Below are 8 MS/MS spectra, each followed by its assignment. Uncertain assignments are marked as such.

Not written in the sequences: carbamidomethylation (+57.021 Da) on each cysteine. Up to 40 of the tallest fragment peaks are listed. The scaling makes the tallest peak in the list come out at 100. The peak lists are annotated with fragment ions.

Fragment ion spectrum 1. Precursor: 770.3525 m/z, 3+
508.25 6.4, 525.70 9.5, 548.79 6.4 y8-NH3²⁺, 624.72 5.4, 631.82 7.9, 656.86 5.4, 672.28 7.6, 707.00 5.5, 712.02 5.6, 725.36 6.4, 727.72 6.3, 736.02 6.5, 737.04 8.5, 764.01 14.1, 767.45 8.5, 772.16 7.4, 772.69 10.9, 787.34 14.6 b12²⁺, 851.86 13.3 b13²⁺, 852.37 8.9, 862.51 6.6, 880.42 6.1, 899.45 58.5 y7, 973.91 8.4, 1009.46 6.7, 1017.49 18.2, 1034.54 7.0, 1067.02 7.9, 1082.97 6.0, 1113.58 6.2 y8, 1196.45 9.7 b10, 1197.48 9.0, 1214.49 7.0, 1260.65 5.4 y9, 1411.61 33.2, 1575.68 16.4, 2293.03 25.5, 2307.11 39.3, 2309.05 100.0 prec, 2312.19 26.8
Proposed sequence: TADHQYM(+15.99)EGFK(+86.04)YELEAFK (40%); alternatively something else (60%)

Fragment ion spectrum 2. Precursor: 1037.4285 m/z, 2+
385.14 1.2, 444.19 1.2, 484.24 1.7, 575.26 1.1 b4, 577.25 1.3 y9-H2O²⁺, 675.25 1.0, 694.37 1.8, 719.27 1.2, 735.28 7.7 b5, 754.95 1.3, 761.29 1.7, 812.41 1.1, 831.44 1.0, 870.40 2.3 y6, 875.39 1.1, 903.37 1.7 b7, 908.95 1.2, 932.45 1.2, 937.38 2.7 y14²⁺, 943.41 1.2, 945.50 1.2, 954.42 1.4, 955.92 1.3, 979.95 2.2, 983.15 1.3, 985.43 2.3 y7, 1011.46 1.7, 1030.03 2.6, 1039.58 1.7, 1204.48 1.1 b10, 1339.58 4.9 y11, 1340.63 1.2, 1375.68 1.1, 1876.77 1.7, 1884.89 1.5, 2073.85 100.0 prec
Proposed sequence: AECK(+86.04)CPAGEDWWYMGK (40%); alternatively something else (60%)

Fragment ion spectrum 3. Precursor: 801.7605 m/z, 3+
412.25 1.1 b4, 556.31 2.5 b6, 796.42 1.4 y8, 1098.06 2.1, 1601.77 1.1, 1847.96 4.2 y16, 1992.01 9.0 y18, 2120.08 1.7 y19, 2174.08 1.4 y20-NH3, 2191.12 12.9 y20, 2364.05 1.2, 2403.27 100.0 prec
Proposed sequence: LVAQGSPPLK(+86.04)EWQSLAGPHSSK (35%); alternatively something else (65%)

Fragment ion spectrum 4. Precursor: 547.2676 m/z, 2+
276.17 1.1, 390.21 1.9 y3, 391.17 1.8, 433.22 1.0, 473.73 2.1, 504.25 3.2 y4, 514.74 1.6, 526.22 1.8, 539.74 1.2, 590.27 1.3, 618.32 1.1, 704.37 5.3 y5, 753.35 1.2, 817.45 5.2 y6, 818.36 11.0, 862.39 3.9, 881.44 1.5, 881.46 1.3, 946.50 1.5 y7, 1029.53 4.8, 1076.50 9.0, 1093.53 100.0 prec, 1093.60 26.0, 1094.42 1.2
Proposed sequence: M(+15.99)ELK(+72.02)NQSR (40%); alternatively something else (60%)

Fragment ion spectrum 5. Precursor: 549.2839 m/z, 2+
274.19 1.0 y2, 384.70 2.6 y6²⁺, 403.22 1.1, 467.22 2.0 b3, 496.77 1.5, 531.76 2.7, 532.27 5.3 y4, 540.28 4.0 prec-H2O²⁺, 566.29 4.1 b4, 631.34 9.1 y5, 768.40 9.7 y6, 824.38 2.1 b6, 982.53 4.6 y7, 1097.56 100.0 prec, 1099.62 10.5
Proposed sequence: DK(+86.04)HVEEVR (90%)

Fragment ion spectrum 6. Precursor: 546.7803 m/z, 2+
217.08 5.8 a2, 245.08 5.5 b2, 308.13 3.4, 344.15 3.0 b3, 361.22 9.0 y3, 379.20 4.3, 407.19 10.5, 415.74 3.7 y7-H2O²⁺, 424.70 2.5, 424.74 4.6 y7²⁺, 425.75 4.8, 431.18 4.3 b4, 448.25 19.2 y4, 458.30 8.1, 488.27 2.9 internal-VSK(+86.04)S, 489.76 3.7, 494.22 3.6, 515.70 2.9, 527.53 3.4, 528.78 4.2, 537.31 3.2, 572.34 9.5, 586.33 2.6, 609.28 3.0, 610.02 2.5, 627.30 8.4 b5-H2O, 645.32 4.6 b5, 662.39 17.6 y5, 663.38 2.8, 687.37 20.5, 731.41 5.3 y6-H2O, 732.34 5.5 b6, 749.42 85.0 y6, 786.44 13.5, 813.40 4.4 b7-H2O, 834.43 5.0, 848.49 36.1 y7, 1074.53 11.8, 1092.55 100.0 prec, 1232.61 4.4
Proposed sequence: DEVSK(+86.04)SVSR (90%)

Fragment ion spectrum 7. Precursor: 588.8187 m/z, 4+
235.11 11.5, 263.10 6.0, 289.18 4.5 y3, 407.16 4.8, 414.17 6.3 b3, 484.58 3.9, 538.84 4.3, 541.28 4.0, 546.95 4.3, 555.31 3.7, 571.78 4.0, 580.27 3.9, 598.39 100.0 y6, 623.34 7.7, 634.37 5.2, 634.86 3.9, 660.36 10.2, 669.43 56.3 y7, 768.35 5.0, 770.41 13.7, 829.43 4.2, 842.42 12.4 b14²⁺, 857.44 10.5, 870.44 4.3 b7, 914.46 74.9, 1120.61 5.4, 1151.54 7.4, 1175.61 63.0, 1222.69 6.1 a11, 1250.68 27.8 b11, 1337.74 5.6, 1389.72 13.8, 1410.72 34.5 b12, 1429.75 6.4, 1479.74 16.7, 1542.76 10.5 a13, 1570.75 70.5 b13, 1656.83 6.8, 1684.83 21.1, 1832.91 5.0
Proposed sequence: EFHGAKK(+72.02)PIGLCCIAPVLAAK (20%); alternatively EFHGAK(+72.02)KPIGLCCIAPVLAAK (15%); alternatively something else (65%)
Localization is not certain.

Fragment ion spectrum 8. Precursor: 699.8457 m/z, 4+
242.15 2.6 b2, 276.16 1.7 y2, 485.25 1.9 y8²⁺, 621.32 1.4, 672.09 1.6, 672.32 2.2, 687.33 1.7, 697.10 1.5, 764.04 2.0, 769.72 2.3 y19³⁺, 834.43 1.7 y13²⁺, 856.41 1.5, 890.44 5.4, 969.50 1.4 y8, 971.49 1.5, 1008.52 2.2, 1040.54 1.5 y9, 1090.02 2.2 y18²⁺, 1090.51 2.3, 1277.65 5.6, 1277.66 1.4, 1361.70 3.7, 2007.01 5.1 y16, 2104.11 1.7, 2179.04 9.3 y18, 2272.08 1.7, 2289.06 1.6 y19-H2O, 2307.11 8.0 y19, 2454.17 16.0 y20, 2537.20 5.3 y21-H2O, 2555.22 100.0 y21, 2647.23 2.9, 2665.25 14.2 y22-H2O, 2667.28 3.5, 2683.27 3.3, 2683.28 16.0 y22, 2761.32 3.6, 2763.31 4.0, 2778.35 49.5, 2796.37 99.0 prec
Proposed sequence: IQTFQGDSDHNWK(+86.04)IAHVTLNEEK (35%); alternatively something else (65%)

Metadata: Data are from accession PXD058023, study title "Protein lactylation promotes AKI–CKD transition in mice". Organism of origin: Mus musculus. Kidney tissue ground in liquid nitrogen and lysed in 8 M urea with deacetylase inhibitors (NAM, TSA). Proteins reduced with DTT, alkylated with iodoacetamide and digested with trypsin. Lactyl-lysine peptides enriched, analysed by LC-MS/MS on a timsTOF Pro. Proteolysis was carried out with trypsin. Acquisition was done on timsTOF Pro. Peaks come from MaxQuant's processed lists, in which most multiply charged fragments are given as 1+.